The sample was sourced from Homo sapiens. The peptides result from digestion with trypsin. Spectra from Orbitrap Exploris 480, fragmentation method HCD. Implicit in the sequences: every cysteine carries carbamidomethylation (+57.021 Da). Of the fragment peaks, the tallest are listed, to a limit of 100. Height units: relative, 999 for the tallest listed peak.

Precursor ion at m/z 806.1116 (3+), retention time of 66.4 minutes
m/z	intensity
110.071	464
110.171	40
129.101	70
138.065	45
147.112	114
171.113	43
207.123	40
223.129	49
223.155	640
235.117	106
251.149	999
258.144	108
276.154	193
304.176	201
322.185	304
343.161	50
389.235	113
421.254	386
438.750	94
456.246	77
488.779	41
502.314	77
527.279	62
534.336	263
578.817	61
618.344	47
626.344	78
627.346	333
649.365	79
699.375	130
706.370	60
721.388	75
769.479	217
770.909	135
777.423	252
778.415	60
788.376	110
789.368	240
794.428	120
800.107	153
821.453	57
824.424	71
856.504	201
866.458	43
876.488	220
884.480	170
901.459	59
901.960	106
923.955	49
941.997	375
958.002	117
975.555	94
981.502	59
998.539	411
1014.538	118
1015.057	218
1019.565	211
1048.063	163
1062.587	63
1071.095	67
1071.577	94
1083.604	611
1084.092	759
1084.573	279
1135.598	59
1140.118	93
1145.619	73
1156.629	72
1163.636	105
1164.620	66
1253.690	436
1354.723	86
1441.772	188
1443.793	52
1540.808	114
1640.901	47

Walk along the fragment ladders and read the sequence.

The uncharged mass of the precursor at m/z 806.1116 (3+) is 2415.313 Da.

The y series is read from the C-terminus and starts from water plus a proton (19.018):
y1 147.112: +128.094 = K
y2 276.154: +129.042 = E
y3 389.235: +113.081 = L/I
y4 502.314: +113.079 = L/I
y? 769.479: +267.165 = an unresolved gap
y? 856.504: +87.025 = S
y? 1019.565: +163.061 = Y
y? 1156.629: +137.064 = H
y? 1253.690: +97.061 = P
y? 1354.723: +101.033 = T
y? 1441.772: +87.049 = S
Step from the last y ion to MH+: 974.55 = an unresolved gap

Series: b; read from: N-terminus; start: a proton (1.007):
b2 251.149: +250.142 = maybe H + L/I; order not shown
b3 322.185: +71.036 = A
b4 421.254: +99.069 = V
b5 534.336: +113.082 = L/I
b6 649.365: +115.029 = a mass that would fit D
b7 706.370: +57.005 = G
b8 777.423: +71.053 = A
b9 876.488: +99.065 = V
b10 975.555: +99.067 = V
b11 1062.587: +87.032 = S
b12 1163.636: +101.049 = T

Reading, N- to C-terminus: (250.142 Da)AVL(115.029 Da)GAVVSTPHYS(267.165 Da)LLEK (unresolved stretches are given as masses). L is written for L/I.

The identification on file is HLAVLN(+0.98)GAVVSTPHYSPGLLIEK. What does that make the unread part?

250.142 Da is HL, whose residues add up to 250.143.
115.029 Da is N(+0.98), whose residues add up to 115.027.
267.165 Da is PGL, whose residues add up to 267.158.
Calculated mass 2415.316 Da; observed 2415.313 Da.

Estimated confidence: near certain
Labelled peaks: 147.112 [y1+] | 276.154 [y2+] | 389.235 [y3+] | 502.314 [y4+] | 769.479 [y7+] | 856.504 [y8+] | 1019.565 [y9+] | 1156.629 [y10+] | 578.817 [y10++] | 1253.690 [y11+] | 627.346 [y11++] | 1354.723 [y12+] | 1441.772 [y13+] | 721.388 [y13++] | 1540.808 [y14+] | 770.909 [y14++] | 884.480 [y17++] | 941.997 [y18++] | 998.539 [y19++] | 1048.063 [y20++] | 1083.604 [y21++] | 1140.118 [y22++] | 251.149 [b2+] | 322.185 [b3+] | 421.254 [b4+] | 534.336 [b5+] | 649.365 [b6+] | 706.370 [b7+] | 777.423 [b8+] | 876.488 [b9+] | 438.750 [b9++] | 975.555 [b10+] | 1062.587 [b11+] | 1163.636 [b12+] | 699.375 [b14++] | 824.424 [b16++] | 901.459 [b18++] | 958.002 [b19++] | 1014.538 [b20++] | 1071.095 [b21++] | 1135.598 [b22++] | 129.101 [y1-H2O+] | 258.144 [y2-H2O+] | 618.344 [y11-H2O++] | 304.176 [b3-H2O+] | 1145.619 [b12-H2O+] | 223.155 [a2+] | 800.107 [parent-H2O+++] | 171.113 [int(AV)] | 207.123 [int(PH-CO)] | 235.117 [int(PH)] | 343.161 [int(N(+0.98)GAV)] | 110.071 [imm H] | 901.960 [b18++ isotope]